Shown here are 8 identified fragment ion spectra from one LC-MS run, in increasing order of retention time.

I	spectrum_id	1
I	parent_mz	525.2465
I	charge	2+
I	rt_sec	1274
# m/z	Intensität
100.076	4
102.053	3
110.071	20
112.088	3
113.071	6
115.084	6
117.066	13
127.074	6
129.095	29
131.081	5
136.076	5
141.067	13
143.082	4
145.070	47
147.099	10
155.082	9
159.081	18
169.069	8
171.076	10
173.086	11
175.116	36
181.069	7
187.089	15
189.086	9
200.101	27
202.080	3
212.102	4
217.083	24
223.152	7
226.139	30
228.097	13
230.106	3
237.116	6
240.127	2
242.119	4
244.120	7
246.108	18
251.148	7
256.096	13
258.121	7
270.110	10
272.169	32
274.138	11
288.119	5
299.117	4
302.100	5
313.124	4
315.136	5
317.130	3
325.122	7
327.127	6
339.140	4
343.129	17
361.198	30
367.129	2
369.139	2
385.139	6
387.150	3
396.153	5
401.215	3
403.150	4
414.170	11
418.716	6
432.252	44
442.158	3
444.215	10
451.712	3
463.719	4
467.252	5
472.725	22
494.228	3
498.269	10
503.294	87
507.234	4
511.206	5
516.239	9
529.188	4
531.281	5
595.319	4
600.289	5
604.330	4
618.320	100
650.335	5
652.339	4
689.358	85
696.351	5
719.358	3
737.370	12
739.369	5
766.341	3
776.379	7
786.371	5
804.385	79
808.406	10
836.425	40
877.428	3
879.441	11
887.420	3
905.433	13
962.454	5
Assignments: y4 432.252; y5 503.294; y6 618.320; y7 689.358; y8 804.385; y9 905.433; y10 962.454; b3 246.108; y8-H2O 786.371; y9-H2O 887.420; y9-H2O++ 444.215; y10-H2O++ 472.725; b3-H2O 228.097; b6-H2O 529.188; a2 117.066; p-H2O++ 516.239; int. AA 143.082; int. TD-CO 189.086; int. TD 217.083; int. TDA-H2O 270.110; int. TDA 288.119; int. DAD 302.100; Imm-R-NH3 112.088
Proposed peptide: SGTDADAASVR
Certainty: 0.99
Modified residues: none | Elemental formula: C40H68N14O19 | Share of listed intensity explained: 44% | Bond coverage: 7 of 10 | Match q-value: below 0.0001 | Organism: Gallus gallus | Measured neutral mass: 1048.478 Da | Stretches of unproven order: A8-R11

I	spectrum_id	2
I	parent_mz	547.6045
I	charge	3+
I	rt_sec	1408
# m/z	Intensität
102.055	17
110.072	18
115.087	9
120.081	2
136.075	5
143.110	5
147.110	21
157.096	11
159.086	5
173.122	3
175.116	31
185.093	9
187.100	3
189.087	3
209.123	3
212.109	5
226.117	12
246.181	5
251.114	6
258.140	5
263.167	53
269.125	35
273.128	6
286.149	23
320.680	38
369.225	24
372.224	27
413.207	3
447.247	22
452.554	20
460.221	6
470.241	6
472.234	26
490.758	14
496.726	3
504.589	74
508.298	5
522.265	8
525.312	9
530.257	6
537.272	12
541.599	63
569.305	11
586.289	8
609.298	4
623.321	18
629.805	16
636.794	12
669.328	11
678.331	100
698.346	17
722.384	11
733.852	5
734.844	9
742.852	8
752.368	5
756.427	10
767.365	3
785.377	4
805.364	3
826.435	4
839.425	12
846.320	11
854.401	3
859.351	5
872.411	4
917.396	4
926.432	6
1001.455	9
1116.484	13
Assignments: y1 175.116; y3 369.225; y4++ 263.167; y5++ 320.680; y8++ 472.234; y10++ 586.289; y11++ 629.805; y12++ 678.331; y12+++ 452.554; y13+++ 504.589; b2 286.149; b4 470.241; b5 569.305; b6 698.346; b7 785.377; b8 872.411; b9 1001.455; b10 1116.484; b11++ 636.794; b13++ 733.852; y4-NH3 508.298; y5-NH3 623.321; y6-NH3 752.368; y8-NH3 926.432; y12-H2O++ 669.328; b2-NH3 269.125; b7-H2O 767.365; b8-H2O 854.401; a1 102.055; p-H2O+++ 541.599; int. PS-CO 157.096; int. PS 185.093
Proposed peptide: ERPSVESSEDRPPR
Certainty: 0.99
Modified residues: none | Elemental formula: C66H109N23O26 | Share of listed intensity explained: 69% | Bond coverage: 12 of 13 | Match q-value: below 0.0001 | Organism: Gallus gallus | Measured neutral mass: 1639.792 Da | Stretches of unproven order: none

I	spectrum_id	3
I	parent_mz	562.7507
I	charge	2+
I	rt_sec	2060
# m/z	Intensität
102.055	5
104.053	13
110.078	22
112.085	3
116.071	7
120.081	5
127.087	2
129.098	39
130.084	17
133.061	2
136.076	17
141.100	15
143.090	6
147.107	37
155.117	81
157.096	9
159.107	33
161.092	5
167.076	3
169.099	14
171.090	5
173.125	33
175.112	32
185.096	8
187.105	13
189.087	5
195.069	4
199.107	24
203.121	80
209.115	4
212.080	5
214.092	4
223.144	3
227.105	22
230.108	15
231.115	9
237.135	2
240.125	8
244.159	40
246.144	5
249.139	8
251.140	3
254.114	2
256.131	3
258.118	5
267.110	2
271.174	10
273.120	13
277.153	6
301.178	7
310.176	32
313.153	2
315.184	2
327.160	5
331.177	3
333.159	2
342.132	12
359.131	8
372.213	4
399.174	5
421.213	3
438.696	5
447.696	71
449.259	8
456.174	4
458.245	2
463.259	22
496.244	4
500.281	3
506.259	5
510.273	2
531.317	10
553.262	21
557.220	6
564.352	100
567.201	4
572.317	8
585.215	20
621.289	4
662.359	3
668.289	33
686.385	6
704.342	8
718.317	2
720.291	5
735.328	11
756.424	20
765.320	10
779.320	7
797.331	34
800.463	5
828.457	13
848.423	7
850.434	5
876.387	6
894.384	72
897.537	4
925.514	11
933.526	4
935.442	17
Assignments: y2 310.176; y4 496.244; y5 553.262; y6 668.289; y7 797.331; y8 894.384; y8++ 447.696; b2 231.115; y1-NH3 130.084; y3-H2O 421.213; y7-H2O 779.320; y8-H2O++ 438.696; a2 203.121; int. PED 342.132; int. PEDGG 456.174; int. PEDGGE 585.215; Imm-E 102.055; Imm-M 104.053; Imm-Y 136.076
Proposed peptide: VMPEDGGEYK
Certainty: 0.99
Modified residues: none | Elemental formula: C48H73N11O18S | Share of listed intensity explained: 33% | Bond coverage: 6 of 9 | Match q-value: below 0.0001 | Organism: Gallus gallus | Measured neutral mass: 1123.487 Da | Stretches of unproven order: V1-M2, G7-E8, Y9-K10

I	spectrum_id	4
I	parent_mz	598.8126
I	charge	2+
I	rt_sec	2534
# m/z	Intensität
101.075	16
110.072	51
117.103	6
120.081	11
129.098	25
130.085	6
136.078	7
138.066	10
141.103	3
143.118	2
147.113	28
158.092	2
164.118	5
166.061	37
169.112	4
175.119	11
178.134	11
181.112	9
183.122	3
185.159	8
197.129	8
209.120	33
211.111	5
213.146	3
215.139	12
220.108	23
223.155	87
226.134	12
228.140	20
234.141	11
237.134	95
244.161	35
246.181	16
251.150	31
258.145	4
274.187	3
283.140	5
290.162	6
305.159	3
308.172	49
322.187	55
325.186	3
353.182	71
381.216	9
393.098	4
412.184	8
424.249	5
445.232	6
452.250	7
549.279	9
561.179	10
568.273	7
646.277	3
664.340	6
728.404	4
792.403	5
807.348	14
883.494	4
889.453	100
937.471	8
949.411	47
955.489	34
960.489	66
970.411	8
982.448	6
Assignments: y1 175.119; y2 322.187; y5 664.340; y6 792.403; y7 889.453; y7++ 445.232; y8 960.489; y9++ 549.279; b2 237.134; b3 308.172; y1-NH3 158.092; y2-NH3 305.159; b3-H2O 290.162; int. PQQVD 568.273; Imm-H 110.072; Imm-F 120.081
Proposed peptide: VHAPQQVDFR
Certainty: 0.99
Modified residues: none | Elemental formula: C53H81N17O15 | Share of listed intensity explained: 40% | Bond coverage: 7 of 9 | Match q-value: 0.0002 | Organism: Gallus gallus | Measured neutral mass: 1195.611 Da | Stretches of unproven order: Q6-D8

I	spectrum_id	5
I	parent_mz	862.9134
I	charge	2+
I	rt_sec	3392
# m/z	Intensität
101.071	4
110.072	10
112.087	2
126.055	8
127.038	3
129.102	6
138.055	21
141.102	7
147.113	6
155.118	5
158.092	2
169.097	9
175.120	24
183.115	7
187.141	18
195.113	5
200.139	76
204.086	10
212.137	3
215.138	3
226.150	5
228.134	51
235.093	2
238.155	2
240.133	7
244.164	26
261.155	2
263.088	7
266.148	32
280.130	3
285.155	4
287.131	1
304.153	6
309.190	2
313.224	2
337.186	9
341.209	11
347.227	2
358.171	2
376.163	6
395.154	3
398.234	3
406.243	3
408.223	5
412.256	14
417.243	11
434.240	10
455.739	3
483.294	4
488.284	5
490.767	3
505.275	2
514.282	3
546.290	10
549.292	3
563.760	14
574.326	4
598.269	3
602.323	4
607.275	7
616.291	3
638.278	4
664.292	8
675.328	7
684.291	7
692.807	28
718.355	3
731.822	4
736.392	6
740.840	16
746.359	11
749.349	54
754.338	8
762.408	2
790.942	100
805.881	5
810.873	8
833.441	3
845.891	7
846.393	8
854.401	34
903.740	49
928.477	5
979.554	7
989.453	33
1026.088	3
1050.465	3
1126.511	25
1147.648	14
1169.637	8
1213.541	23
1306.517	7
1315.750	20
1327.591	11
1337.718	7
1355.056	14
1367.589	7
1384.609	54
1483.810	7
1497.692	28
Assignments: y1 175.120; y3 417.243; y4 546.290; y5 675.328; y6 746.359; y8 989.453; y9 1126.511; y9++ 563.760; y10 1213.541; y10++ 607.275; y11 1327.591; y11++ 664.292; y12 1384.609; y12++ 692.807; y13 1497.692; y13++ 749.349; y14++ 805.881; b2 228.134; b4 398.234; y1-NH3 158.092; y2-NH3 287.131; y10-H2O++ 598.269; y12-NH3 1367.589; y12-NH3++ 684.291; y13-NH3++ 740.840; b7-H2O 718.355; a2 200.139; a3 313.224; p-NH3++ 854.401; int. LGN 285.155; Imm-H 110.072; Imm-R-NH3 112.087
Proposed peptide: NILGNSHENAEELER
Certainty: 0.99
Modified residues: none | Elemental formula: C70H113N23O28 | Share of listed intensity explained: 49% | Bond coverage: 12 of 14 | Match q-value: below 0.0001 | Organism: Gallus gallus | Measured neutral mass: 1723.812 Da | Stretches of unproven order: E8-N9, L13-E14

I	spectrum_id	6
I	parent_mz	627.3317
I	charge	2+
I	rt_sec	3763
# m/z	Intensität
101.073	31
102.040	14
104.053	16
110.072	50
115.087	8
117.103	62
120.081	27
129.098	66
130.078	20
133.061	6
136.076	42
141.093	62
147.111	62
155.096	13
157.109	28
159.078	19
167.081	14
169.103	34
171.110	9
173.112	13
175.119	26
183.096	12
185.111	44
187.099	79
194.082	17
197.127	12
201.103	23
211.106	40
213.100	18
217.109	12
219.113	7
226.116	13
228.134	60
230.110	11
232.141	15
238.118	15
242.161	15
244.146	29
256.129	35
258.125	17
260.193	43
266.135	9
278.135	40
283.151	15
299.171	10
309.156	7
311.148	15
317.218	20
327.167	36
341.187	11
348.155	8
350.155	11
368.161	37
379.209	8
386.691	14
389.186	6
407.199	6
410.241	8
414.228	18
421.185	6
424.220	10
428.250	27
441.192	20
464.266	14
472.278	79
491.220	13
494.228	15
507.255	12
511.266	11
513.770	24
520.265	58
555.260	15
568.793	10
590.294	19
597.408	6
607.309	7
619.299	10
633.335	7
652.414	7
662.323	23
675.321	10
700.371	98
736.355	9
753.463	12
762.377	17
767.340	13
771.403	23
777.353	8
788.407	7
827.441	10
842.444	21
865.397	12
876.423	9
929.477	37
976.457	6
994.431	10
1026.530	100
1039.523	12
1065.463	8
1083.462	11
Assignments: y1 147.111; y2 260.193; y4 472.278; y6 700.371; y7 771.403; y8 842.444; y9 929.477; y10 1026.530; y10++ 513.770; b2 228.134; y11-H2O++ 568.793; b2-NH3 211.106; b7-H2O 633.335; b10-H2O 976.457; int. PSA-H2O 238.118; int. PSA 256.129; int. PSAA 327.167; int. PSAAP 424.220; int. PSAAPM 555.260; Imm-M 104.053
Proposed peptide: VQPSAAPMPDLK
Certainty: 0.99
Modified residues: none | Elemental formula: C55H92N14O17S | Share of listed intensity explained: 33% | Bond coverage: 8 of 11 | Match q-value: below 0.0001 | Organism: Gallus gallus | Measured neutral mass: 1252.649 Da | Stretches of unproven order: V1-Q2, P7-M8, P9-D10
Probable co-eluting peptide: ADAEEEISEMK, charge 2, m/z 626.27; its peaks: y3 407.199; y4 494.228; y5 607.309; y6 736.355; y7 865.397

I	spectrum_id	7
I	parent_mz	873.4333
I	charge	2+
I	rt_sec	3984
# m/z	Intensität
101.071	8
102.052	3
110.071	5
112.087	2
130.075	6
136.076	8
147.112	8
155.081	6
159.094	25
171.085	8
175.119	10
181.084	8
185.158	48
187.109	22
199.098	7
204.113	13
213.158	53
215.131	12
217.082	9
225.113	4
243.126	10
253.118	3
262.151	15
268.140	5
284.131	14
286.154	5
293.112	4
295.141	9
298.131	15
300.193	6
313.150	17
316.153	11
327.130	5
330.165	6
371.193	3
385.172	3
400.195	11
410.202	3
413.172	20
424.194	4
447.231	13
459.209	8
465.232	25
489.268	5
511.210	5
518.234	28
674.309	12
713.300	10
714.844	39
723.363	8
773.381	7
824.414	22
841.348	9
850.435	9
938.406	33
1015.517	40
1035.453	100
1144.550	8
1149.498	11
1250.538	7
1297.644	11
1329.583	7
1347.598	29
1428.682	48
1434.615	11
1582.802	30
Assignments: y1 147.112; y4 511.210; y6 713.300; y8 841.348; y9 938.406; y10 1035.453; y10++ 518.234; y11 1149.498; y12 1250.538; y13 1347.598; y13++ 674.309; y14 1434.615; b2 213.158; y13-H2O 1329.583; int. PTN-H2O 295.141; int. LVS 300.193; int. PTN 313.150; int. PTNP 410.202; Imm-Q 101.071
Proposed peptide: VLVSPTNPPGATTSC[Methylthio]QK
Certainty: 0.99
Modified residues: methylthio (MMTS) blocking on C15 | Elemental formula: C73H124N20O25S2 | Share of listed intensity explained: 38% | Bond coverage: 11 of 16 | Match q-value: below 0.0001 | Measured neutral mass: 1744.852 Da | Stretches of unproven order: V1-L2, G10-A11, S14-Q16

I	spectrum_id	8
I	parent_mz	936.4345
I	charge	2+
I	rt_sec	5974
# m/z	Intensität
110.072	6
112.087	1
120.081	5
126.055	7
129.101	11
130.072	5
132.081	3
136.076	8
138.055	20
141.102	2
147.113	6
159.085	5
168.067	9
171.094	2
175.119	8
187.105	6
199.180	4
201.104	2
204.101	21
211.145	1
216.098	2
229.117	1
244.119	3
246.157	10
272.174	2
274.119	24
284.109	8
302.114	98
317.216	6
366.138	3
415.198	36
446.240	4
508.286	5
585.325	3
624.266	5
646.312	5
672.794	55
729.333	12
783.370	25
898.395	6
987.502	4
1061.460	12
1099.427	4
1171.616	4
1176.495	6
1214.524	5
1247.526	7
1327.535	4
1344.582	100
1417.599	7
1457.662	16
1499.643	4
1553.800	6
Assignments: y1 175.119; y2 246.157; y4 446.240; y6 646.312; y7 783.370; y8 898.395; y9 1061.460; y10 1176.495; y11 1247.526; y11++ 624.266; y12 1344.582; y12++ 672.794; y13 1457.662; y13++ 729.333; b2 302.114; b3 415.198; y12-NH3 1327.535; a2 274.119; int. LP 211.145; Imm-H 110.072; Imm-R-NH3 112.087; Imm-Y 136.076
Proposed peptide: DWILPADYDHAEAEAR
Certainty: 0.99
Modified residues: none | Elemental formula: C83H118N22O28 | Share of listed intensity explained: 72% | Bond coverage: 12 of 15 | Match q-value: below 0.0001 | Organism: Gallus gallus | Measured neutral mass: 1870.854 Da | Stretches of unproven order: D1-W2, A11-E12, A13-E14

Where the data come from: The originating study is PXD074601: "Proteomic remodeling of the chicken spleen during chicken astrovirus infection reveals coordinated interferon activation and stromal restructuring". Organism(s): Gallus gallus. The sample: strain: specific-pathogen-free White Leghorn; material: spleen; time: 4 days post-infection. The proteins were cleaved with trypsin. The measurements were made on Q Exactive.